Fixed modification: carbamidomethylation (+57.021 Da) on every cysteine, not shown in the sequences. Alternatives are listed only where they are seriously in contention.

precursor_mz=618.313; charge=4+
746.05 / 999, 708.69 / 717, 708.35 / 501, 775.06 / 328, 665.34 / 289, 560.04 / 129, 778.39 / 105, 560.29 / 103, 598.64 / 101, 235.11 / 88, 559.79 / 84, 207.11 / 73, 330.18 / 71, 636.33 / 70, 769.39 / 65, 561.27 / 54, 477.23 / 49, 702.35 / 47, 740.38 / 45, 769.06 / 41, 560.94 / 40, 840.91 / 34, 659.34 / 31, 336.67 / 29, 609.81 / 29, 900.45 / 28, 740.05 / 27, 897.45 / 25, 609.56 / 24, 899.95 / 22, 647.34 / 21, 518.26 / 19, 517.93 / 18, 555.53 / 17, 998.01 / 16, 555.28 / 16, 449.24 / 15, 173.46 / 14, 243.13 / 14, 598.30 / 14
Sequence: FSIESLLEEETQVRHPSQGQR
Posterior probability: 0.99
Alternative assignments: none found
Formula: C105H168N32O37 | Intensity explained: 90% | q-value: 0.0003 | Protein match: Sorbin and SH3 domain-containing protein 2 (Sorbs2, Q3UTJ2) | Location: 629-649 | Protein's organism: Mus musculus | Observed mass: 2469.223 Da
Assigned peaks: 207.11 = a2, 235.11 = b2, 243.13 = int IE, 330.18 = b3-H2O, 336.67 = y6++, 449.24 = a4, 477.23 = b4, 517.93 = y13+++, 518.26 = y13+++ 13C, 559.79 = y19++++, 560.04 = y19++++ 13C, 560.29 = y19++++ 13C2, 560.94 = y14+++, 561.27 = y14+++ 13C, 598.64 = y15+++, 636.33 = y16+++, 647.34 = y11++, 659.34 = b6-H2O, 665.34 = y17+++, 708.35 = y18+++, 708.69 = y18+++ 13C, 746.05 = y19+++, 775.06 = y20+++, 840.91 = y14++, 897.45 = y15++, 899.95 = b15++, 900.45 = b15++ 13C

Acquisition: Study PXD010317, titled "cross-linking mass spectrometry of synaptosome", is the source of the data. Material from Mus musculus was analysed. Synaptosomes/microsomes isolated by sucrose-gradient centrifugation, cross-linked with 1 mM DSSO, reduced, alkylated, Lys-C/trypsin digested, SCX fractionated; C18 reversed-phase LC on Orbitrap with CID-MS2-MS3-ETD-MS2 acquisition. Experimental condition: run type: fraction series; strain: C57BL/6; material: hippocampus; extract: synaptosome fraction; treatment: DSSO cross-linking; fraction: SCX fraction 18. Proteolytic enzyme: trypsin. For these measurements the instrument was LTQ Orbitrap Elite and fragmentation was done by CID.